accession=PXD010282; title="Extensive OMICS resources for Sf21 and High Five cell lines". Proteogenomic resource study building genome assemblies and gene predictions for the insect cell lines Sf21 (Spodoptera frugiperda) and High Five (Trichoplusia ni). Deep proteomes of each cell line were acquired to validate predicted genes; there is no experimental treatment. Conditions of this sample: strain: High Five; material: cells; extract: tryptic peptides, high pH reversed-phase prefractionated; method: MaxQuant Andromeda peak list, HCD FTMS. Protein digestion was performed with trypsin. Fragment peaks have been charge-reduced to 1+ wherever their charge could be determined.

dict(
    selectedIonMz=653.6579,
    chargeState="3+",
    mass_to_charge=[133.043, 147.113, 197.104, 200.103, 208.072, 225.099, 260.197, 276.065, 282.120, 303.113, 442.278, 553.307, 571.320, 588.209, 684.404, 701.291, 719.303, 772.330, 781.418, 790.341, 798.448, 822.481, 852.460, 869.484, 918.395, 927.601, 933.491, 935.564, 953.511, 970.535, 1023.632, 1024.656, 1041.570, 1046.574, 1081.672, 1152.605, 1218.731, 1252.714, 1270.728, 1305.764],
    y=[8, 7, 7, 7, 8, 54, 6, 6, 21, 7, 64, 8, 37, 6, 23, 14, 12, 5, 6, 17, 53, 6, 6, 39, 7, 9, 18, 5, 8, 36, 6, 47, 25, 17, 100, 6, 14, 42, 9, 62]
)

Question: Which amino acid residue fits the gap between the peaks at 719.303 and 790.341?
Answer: Delta = 71.038; match: alanine (A) (residue mass 71.037).

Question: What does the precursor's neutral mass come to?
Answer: Mass (neutral) 1957.952 Da, computed as (m/z − 1.00728) × 3.

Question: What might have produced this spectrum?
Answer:
1. AAC(cam)DTSLAQATANLEPIGR | 99%

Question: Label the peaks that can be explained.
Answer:
133.043  imm C(cam)
200.103  AQ internal
276.065  C(cam)D internal
303.113  b(3)
442.278  y(4)
553.307  y(5)-H2O
571.320  y(5)
588.209  b(6)-H2O
684.404  y(6)
701.291  b(7)-H2O
719.303  b(7)
772.330  b(8)-H2O
781.418  y(7)-NH3
790.341  b(8)
798.448  y(7)
852.460  y(8)-NH3
869.484  y(8)
918.395  b(9)
953.511  y(9)-NH3
970.535  y(9)
1041.570  y(10)
1152.605  y(11)-NH3

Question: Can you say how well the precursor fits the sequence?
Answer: The deviation from the calculated m/z of 653.6582 is -0.4 ppm.

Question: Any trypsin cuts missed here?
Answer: No site was missed.